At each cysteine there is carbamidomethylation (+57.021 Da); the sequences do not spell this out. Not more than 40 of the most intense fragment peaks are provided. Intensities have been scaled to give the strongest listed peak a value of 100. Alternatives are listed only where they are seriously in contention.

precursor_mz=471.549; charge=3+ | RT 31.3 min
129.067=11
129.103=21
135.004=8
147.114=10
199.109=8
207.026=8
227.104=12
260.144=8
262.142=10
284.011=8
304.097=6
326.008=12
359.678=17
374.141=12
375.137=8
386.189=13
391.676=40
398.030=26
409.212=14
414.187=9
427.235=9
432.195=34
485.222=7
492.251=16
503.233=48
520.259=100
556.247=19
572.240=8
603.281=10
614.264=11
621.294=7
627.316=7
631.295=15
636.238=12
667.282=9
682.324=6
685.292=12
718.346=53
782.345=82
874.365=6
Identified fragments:
- 782.345: y6+
- 718.346: y6-CH4SO+
- 503.233: b5+
- 391.676: y6++
- 432.195: b4+
- 129.103: y1-H2O+
- 556.247: y4+
- 359.678: y6-CH4SO++
- 492.251: y4-CH4SO+
- 631.295: b6+
- 409.212: y3+
- 374.141: internal PEM(ox)
- 685.292: y5+
- 227.104: internal PE
- 636.238: internal PEM(ox)FD
- 614.264: b6-NH3+
- 262.142: y2+
- 147.114: y1+
- 414.187: b4-H2O+
- 667.282: y5-H2O+
- 199.109: internal PE-CO
- 260.144: b2+
- 375.137: internal MGDA
- 621.294: y5-CH4SO+
- 485.222: b5-H2O+
- 304.097: internal MGD
Proposed peptide: KMGDAQPEM(ox)FDK
How sure: confident, 99%
Calculated mass: 1411.6112 Da
Cleavages seen: 9 of 11
Species: Homo sapiens
Neutral mass: 1411.625 Da
Order not shown by the fragments: K1-M2, G3-D4

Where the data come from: The sample comes from Homo sapiens. The protease used was trypsin. Fragmented by HCD.